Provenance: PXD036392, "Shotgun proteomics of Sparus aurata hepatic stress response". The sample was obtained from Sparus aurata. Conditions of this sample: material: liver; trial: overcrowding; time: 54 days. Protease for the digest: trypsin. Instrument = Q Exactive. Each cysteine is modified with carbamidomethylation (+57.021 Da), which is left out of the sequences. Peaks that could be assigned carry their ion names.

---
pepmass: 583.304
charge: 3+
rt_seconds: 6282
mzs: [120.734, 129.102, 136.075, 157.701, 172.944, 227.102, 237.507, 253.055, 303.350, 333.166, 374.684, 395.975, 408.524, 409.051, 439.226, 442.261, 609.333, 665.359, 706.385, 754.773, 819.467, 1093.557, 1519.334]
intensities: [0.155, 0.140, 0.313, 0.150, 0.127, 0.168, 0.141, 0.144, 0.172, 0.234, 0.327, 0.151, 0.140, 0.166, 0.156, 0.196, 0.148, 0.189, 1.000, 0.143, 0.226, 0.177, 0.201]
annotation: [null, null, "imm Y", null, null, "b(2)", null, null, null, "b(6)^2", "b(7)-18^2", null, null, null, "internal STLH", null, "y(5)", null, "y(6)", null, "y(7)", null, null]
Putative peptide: PESTLHTYLPSFLSR
Probability correct: 90%
Mods: none
Molecular formula: C80H122N20O24
Backbone bonds with an ion: 5 of 14
Measured neutral mass: 1746.890 Da
Order taken from the database: P1-E2, S3-H6, T7-Y8, S11-R15